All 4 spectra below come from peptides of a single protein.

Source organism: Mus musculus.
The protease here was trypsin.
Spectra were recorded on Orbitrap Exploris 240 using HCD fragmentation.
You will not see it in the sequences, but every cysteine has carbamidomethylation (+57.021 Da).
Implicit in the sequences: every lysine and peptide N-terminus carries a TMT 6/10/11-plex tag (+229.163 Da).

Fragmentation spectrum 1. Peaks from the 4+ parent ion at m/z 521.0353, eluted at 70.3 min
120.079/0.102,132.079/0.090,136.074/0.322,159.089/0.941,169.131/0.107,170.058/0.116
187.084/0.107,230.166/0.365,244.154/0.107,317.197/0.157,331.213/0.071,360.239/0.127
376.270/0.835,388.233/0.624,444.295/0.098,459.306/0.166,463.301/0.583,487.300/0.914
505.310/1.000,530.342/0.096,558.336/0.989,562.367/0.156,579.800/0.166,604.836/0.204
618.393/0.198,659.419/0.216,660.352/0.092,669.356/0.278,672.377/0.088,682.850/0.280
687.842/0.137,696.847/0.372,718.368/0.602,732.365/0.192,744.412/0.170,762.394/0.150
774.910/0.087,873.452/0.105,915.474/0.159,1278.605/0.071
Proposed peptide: SAVAWEERFSALEK
Probability correct: 0.99
Peak identities: {"376.27": "y1", "505.31": "y2", "618.39": "y3", "604.84": "y8(2+)", "669.36": "y9(2+)", "762.39": "y10(2+)", "317.20": "b1", "388.23": "b2", "487.30": "b3", "558.34": "b4", "744.41": "b5", "873.45": "b6", "579.80": "b8(2+)", "696.85": "b10(2+)", "732.37": "b11(2+)", "244.15": "y2-H2O(2+)", "660.35": "y9-H2O(2+)", "687.84": "b10-H2O(2+)", "360.24": "a2", "459.31": "a3", "530.34": "a4", "120.08": "F immonium", "159.09": "W immonium", "230.17": "cleaved tag"}

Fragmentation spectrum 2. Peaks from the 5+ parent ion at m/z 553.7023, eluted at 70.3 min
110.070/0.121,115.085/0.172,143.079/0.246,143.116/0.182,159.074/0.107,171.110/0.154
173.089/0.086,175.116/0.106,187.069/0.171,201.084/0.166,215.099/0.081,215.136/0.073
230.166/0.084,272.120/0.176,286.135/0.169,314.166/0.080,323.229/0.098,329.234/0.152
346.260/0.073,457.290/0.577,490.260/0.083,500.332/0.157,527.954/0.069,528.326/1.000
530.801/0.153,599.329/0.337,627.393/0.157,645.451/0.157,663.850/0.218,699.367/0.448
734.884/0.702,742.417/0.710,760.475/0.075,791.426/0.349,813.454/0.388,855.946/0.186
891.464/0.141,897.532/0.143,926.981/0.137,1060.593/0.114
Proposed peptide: VQAVDAVAAELAAEHYHDIKR
Probability correct: 0.99
Peak identities: {"175.12": "y1", "645.45": "y3", "323.23": "y3(2+)", "760.48": "y4", "897.53": "y5", "1060.59": "y6", "530.80": "y6(2+)", "599.33": "y7(2+)", "663.85": "y8(2+)", "699.37": "y9(2+)", "734.88": "y10(2+)", "490.26": "y10(3+)", "791.43": "y11(2+)", "527.95": "y11(3+)", "855.95": "y12(2+)", "891.46": "y13(2+)", "926.98": "y14(2+)", "329.23": "b1", "457.29": "b2", "528.33": "b3", "627.39": "b4", "742.42": "b5", "813.45": "b6", "500.33": "a3", "115.09": "int. AA-CO", "143.08": "int. AA", "143.12": "int. AV-CO", "159.07": "int. DA-CO", "171.11": "int. AV", "173.09": "int. AE-CO", "187.07": "int. DA", "201.08": "int. AE", "215.10": "int. VD", "272.12": "int. AAE", "286.14": "int. AVD", "314.17": "int. AEL", "110.07": "H immonium", "230.17": "cleaved tag"}

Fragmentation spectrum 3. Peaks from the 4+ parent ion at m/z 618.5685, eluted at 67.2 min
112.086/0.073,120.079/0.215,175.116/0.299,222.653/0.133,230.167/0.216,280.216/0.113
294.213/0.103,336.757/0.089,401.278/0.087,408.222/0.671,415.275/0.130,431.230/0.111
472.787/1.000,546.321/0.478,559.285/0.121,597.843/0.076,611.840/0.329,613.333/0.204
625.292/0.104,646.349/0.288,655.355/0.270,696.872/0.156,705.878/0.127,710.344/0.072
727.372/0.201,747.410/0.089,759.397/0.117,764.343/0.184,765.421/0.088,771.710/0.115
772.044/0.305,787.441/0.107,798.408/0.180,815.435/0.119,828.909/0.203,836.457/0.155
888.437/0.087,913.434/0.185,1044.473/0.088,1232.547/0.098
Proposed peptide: KLEDFMSTMDANGERIR
Probability correct: 0.99
Peak identities: {"175.12": "y1", "222.65": "y3(2+)", "815.44": "y7", "408.22": "y7(2+)", "625.29": "y11(2+)", "764.34": "y13(2+)", "294.21": "b1(2+)", "415.28": "b3(2+)", "472.79": "b4(2+)", "546.32": "b5(2+)", "611.84": "b6(2+)", "655.36": "b7(2+)", "705.88": "b8(2+)", "828.91": "b10(2+)", "613.33": "y5-NH3", "727.37": "y6-NH3", "798.41": "y7-NH3", "913.43": "y8-NH3", "1044.47": "y9-NH3", "1232.55": "y11-NH3", "646.35": "b7-H2O(2+)", "696.87": "b8-H2O(2+)", "112.09": "R-NH3 immonium", "120.08": "F immonium", "230.17": "cleaved tag"}

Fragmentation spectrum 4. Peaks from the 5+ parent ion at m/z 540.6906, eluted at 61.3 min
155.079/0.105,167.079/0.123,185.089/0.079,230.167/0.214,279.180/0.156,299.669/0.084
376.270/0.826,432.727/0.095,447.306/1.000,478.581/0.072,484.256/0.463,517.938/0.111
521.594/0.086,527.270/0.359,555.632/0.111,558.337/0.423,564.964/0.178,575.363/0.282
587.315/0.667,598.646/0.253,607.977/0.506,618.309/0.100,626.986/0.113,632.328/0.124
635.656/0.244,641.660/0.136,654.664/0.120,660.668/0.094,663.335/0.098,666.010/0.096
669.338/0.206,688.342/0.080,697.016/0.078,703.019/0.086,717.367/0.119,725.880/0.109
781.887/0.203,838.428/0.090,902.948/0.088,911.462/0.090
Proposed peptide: LEDLHRRWDELETTTQAK
Probability correct: 0.99
Peak identities: {"376.27": "y1", "447.31": "y2", "575.36": "y3", "587.32": "b3", "725.88": "b9(2+)", "484.26": "b9(3+)", "527.27": "b10(3+)", "564.96": "b11(3+)", "911.46": "b12(2+)", "607.98": "b12(3+)", "641.66": "b13(3+)", "558.34": "y3-NH3", "717.37": "b9-NH3(2+)", "781.89": "b10-NH3(2+)", "838.43": "b11-NH3(2+)", "902.95": "b12-NH3(2+)", "230.17": "cleaved tag"}

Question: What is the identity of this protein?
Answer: Spectrin beta chain (Sptbn2, Q68FG2).